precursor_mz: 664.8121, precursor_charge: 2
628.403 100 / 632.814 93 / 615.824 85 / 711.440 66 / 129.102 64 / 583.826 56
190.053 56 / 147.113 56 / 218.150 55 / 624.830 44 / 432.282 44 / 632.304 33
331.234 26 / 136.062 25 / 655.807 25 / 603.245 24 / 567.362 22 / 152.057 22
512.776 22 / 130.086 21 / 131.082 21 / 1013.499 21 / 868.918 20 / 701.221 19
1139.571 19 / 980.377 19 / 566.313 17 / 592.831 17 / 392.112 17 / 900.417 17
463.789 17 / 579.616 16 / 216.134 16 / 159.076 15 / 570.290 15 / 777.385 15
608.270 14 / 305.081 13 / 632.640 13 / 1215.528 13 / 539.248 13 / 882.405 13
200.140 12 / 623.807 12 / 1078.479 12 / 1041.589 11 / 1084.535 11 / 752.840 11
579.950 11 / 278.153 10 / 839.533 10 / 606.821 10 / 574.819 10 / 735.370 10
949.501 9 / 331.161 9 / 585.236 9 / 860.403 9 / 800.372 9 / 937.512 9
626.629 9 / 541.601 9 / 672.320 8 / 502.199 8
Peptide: (ac)-M(ox)DSKT(ph)PVTLAK 99%
Modifications: acetylation on the N-terminus, oxidation on M1 and phosphorylation on T5
Chemical formula: C53H94N13O22PS
Calculated monoisotopic mass: 1327.6095 Da
Backbone bonds with an ion: 8 of 10
Identified fragments:
y1-H2O	129.102
y1-NH3	130.086
y1	147.113
b1	190.053
y2-H2O	200.140
int. SK	216.134
y2	218.150
b2	305.081
int. DSK	331.161
y3	331.234
b3	392.112
y4	432.282
y9-H3PO4++	463.789
b4-H2O	502.199
y9++	512.776
y10++	570.290
b5-H3PO4	603.245
precursor-H3PO4++	615.824
y6	628.403
precursor-CH4SO++	632.814
precursor-H2O++	655.807
b5	701.221
y7-H3PO4	711.440
y8-H3PO4	839.533
b8-H3PO4	900.417
y8	937.512
b8-H2O	980.377
b9-H3PO4	1013.499
y10-H3PO4	1041.589
b10-H3PO4	1084.535
y10	1139.571

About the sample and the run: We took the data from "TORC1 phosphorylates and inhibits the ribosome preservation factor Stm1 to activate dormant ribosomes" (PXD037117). Species listed for the study: Saccharomyces cerevisiae and Homo sapiens. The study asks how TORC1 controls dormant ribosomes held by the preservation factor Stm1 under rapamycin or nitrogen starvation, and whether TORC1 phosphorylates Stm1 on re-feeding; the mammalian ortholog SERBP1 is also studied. The sample: extract: phosphopeptides (Fe(III)-IMAC enrichment). Acquired on Orbitrap Fusion Lumos.